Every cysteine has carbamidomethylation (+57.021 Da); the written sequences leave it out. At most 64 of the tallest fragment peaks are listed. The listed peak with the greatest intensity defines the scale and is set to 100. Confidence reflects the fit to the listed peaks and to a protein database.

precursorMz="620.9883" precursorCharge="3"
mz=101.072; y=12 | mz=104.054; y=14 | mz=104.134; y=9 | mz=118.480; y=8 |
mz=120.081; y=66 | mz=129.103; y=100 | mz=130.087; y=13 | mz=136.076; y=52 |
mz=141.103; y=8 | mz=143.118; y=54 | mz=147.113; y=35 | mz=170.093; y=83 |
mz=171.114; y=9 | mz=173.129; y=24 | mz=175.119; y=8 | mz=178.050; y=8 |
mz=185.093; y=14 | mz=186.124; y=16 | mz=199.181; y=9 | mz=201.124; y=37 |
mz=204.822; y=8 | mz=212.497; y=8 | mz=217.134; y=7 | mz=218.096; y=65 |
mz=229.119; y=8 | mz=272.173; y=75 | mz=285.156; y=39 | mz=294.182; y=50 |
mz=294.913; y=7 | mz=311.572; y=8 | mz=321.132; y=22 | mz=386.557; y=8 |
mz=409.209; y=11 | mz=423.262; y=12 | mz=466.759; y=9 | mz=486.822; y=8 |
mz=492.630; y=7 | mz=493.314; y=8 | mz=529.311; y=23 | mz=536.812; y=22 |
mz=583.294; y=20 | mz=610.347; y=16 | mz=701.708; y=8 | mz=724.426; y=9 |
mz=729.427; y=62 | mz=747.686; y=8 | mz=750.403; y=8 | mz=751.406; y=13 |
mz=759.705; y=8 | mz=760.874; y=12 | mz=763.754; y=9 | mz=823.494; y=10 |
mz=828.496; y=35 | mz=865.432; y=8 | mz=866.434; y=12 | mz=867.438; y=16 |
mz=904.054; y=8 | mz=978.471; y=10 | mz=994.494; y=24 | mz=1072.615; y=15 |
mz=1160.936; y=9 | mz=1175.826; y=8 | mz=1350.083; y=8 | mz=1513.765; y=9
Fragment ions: imm(F) at 120.081, y1 at 175.119, y2 at 272.173, y4 at 529.311, y9^2 at 536.812, y15^3 at 583.294, y10^2 at 610.347, y6 at 729.427, y7 at 828.496, y15-H2O^2 at 865.432, y9 at 1072.615
Best match: IPDNSDFPFVSLKEPR (prob. 90%)
Source protein: Round spermatid basic protein 1-like (Rsbn1l, D3Z0K6); Observed mass: 1859.943 Da; Order not shown by the fragments: P2-D6, P8-F9, S11-L12, K13-E14

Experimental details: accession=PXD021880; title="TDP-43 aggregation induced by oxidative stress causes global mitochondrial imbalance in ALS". Species: Mus musculus. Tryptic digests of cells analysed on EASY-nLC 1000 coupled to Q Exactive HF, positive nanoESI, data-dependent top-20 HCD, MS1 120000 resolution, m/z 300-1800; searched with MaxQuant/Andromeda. The sample was digested using trypsin. Tandem mass spectra were obtained on Q Exactive HF. Multiply charged fragments may be listed at their singly charged m/z, since the data were charge-deconvoluted.